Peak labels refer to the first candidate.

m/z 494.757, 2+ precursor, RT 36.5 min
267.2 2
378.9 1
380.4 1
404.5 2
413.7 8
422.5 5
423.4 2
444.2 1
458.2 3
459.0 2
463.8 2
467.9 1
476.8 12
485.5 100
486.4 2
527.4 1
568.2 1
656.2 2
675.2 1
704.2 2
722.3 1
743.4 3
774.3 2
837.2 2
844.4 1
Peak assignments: 743.4 -> y6, 413.7 -> y7-H2O²⁺, 485.5 -> prec-H2O²⁺
First choice: SGTSEFLNK[+6.0201]
Posterior probability: 0.99
Calculated monoisotopic mass: 987.4969 Da | Share of listed intensity explained: 69% | Backbone bonds with an ion: 1 of 8 | Source protein: Endoplasmin (Hsp90b1, P08113) | Taxon: Mus musculus | Neutral mass: 987.499 Da | Residues whose order the peaks leave open: S1-T3, S4-K9

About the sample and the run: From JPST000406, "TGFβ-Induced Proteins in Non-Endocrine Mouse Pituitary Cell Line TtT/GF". organism=Mus musculus. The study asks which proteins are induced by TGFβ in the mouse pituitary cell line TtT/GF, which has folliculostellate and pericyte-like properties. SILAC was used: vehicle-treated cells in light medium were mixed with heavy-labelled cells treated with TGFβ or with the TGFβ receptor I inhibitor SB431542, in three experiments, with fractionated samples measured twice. The digestion used trypsin. Spectra from LTQ Orbitrap. Fragments were measured at unit resolution, so match them within 0.5 m/z.